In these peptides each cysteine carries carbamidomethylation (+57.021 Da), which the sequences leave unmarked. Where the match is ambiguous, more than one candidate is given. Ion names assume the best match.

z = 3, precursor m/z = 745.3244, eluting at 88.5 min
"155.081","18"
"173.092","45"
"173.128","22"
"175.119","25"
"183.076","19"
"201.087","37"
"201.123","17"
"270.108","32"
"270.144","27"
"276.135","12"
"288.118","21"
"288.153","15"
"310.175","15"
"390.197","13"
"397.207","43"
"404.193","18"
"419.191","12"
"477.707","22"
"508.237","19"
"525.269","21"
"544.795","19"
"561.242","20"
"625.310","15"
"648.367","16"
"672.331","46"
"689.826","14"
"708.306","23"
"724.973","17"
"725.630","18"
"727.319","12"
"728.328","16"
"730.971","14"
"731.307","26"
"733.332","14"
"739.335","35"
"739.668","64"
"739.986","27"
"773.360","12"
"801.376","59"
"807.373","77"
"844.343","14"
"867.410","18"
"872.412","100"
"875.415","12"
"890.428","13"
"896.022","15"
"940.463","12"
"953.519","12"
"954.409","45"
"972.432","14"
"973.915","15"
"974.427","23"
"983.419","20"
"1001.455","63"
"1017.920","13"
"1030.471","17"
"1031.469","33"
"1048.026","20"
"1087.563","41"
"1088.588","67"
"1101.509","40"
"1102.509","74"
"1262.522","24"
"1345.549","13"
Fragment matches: 310.175 -> y2 +YK, 397.207 -> y3 +S, 525.269 -> y4 +Q, 672.331 -> y5 +F, 801.376 -> y6 +E, 872.412 -> y7 +A, 1001.455 -> y8 +E, 1102.509 -> y9 +T, 1262.522 -> y10 +C, 973.915 -> y16 2+, 201.087 -> b2 +EA, 288.118 -> b3 +S, 972.432 -> b9, 508.237 -> y4-NH3, 183.076 -> b2-H2O, 270.108 -> b3-H2O, 561.242 -> b6-H2O, 708.306 -> b7-H2O, 807.373 -> b8-H2O, 404.193 -> b8-H2O 2+, 954.409 -> b9-H2O, 477.707 -> b9-H2O 2+, 173.092 -> a2, 155.081 -> int PG, 276.135 -> int FQ
First choice: EASPGHFVM(ox)CTEAEFQSYK (0.99)
Mods: oxidation on M9
Chemical formula: C97H140N24O33S2
Bond coverage: 11 of 18
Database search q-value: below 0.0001
From protein: Oligopeptide ABC transporter ATP-binding protein (BATR1942_03370, A0ABN3Z9S8)
Protein positions: 287-305
Taxon: Bacillus atrophaeus
Order not shown by the fragments: E1-A2, P4-M9, Y18-K19

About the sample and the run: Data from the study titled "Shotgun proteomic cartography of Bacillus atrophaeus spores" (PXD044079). Material from Bacillus atrophaeus ATCC 9372 was analysed. Conditions of this sample: strain: ATCC 9372; material: spores; extract: SDS-PAGE single band, trypsin digest. The enzyme used for digestion was trypsin. Tandem mass spectra were obtained on Q Exactive HF.